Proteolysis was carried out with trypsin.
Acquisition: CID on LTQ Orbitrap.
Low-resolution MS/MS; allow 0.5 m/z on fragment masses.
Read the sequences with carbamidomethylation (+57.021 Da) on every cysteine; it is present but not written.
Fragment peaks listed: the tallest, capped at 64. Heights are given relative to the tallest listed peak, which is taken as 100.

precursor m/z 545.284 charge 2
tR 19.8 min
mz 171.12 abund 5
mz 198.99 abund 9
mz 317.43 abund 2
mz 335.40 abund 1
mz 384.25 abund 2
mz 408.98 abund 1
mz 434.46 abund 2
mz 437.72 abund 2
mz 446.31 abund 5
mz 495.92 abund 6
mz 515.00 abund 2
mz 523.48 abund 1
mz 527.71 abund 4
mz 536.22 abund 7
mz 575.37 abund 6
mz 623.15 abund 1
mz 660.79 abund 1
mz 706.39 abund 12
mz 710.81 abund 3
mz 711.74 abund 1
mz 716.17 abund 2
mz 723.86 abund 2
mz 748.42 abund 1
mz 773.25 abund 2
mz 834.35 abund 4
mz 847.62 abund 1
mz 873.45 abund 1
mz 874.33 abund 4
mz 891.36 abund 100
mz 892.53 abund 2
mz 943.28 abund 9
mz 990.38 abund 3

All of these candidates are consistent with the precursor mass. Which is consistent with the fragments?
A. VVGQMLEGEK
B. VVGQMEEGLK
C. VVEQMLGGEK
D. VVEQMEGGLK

Result: B, VVGQMEEGLK. b and y ions that find a matching peak: 11 for A, 13 for B, 7 for C and 9 for D.

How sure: 99%
Peaks accounted for: 171.12 = a2, 198.99 = b2, 495.92 = y9^2, 536.22 = precursor-18^2, 575.37 = y5, 706.39 = y6, 834.35 = y7, 874.33 = y8-17, 891.36 = y8, 892.53 = y8 M+1, 943.28 = b9, 990.38 = y9